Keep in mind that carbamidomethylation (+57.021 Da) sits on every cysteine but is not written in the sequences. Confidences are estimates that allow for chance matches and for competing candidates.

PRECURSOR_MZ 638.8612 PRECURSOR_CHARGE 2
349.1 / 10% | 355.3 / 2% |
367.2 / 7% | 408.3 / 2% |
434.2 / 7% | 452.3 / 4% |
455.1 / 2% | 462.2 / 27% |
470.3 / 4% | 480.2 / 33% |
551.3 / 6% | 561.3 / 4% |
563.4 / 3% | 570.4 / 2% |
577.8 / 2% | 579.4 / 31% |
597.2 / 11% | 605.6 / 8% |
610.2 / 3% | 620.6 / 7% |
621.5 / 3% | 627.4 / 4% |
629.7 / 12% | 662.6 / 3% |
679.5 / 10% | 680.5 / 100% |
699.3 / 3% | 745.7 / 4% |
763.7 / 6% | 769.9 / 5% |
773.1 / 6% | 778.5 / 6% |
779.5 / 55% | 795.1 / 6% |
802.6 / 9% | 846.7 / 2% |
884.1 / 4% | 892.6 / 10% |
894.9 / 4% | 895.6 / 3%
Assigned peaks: 452.3 y4-H2O, 462.2 y8++ or b8++, 470.3 y4, 579.4 b5-H2O, 597.2 b5, 629.7 prec-H2O++, 680.5 y6
Assignment: K[+8.0142]M[+15.9949]AELLPDTVK[+8.0142]
Probability: 0.80

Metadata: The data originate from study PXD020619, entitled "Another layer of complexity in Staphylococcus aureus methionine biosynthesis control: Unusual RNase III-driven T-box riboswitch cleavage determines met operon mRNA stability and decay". The origin of the sample is Staphylococcus aureus subsp. aureus str. Newman. Digestion: trypsin. Frag. method: CID. Low-resolution MS/MS; allow 0.5 m/z on fragment masses.